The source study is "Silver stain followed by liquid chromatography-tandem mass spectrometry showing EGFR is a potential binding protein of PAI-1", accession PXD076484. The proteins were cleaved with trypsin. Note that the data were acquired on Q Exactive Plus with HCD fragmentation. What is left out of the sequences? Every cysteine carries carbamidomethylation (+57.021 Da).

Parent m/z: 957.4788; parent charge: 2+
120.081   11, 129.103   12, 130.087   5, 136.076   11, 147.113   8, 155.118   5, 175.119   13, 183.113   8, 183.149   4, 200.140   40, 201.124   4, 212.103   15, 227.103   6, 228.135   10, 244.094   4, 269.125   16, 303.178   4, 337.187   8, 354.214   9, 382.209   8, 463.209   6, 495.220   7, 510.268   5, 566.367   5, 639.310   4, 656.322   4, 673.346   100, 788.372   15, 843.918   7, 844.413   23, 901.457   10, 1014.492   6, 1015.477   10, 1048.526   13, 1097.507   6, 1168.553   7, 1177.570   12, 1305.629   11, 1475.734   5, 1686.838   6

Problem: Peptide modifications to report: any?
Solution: No reportable modification.

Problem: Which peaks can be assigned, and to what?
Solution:
175.119  y1 +R
303.178  y2 +Q
463.209  y3 +C
673.346  y5 +PL
788.372  y6 +D
901.457  y7 +L
1048.526  y8 +F
1177.570  y9 +E
1305.629  y10 +Q
1475.734  y12 +GL
1686.838  y14 +PN
843.918  y14^2+
228.135  b2 +NI
656.322  y5-NH3
200.140  a2
212.103  internal-PN
269.125  internal-PNG
382.209  internal-IPNG
510.268  internal-PNGLQ
639.310  internal-PNGLQE
120.081  imm. F

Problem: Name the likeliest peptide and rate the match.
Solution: NIPNGLQEFLDPLCQR
Confidence: 0.99
Runners-up: n/a

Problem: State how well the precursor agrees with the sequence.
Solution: The error is -1.8 ppm, given a calculated m/z of 957.4805.

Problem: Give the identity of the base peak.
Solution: m/z 673.346 is identified as y5, representing the last 5 residues (PLCQR), charge 1+.

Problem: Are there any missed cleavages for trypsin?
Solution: Missed cleavages: none.

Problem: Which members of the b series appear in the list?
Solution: b2.